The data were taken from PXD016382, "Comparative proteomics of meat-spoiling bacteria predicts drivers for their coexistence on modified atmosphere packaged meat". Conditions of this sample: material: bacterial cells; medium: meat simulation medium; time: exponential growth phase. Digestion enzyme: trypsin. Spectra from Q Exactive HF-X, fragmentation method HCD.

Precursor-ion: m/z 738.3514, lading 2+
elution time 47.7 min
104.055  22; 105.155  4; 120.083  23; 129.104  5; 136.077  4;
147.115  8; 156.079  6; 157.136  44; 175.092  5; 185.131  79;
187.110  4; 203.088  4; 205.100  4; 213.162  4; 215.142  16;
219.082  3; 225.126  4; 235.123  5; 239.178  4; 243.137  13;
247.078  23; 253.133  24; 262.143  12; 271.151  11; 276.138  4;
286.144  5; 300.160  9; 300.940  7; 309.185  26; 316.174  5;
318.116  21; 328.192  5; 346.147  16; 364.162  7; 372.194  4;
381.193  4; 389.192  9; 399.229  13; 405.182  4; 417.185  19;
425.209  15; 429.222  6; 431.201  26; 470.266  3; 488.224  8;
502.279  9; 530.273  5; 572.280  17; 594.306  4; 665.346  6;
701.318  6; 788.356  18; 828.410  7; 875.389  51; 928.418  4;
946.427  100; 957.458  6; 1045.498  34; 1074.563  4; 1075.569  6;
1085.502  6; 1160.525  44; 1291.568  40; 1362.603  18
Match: IAMDVASSEFYDK (very strong)
Modifications: none
Monoisotopic mass: 1474.6650 Da
Share of listed intensity explained: 74%
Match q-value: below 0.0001
Neutral mass: 1474.688 Da
Order not fixed by the main ion series: none
Interpreted peaks: {"Imm-M": 104.055, "Imm-F": 120.083, "y1-H2O": 129.104, "Imm-Y": 136.077, "y1": 147.115, "a2": 157.136, "internal AM-CO": 175.092, "b2": 185.131, "internal AM": 203.088, "internal MD-CO": 219.082, "internal MD": 247.078, "y2": 262.143, "internal DVA": 286.144, "b3": 316.174, "internal AMD": 318.116, "internal MDV": 346.147, "internal AMDV": 417.185, "y3": 425.209, "b4": 431.201, "a5": 502.279, "b5": 530.273, "y4": 572.280, "y5": 701.318, "y6": 788.356, "y7": 875.389, "y8-H2O": 928.418, "y8": 946.427, "y9": 1045.498, "y10": 1160.525, "y11": 1291.568, "y12": 1362.603}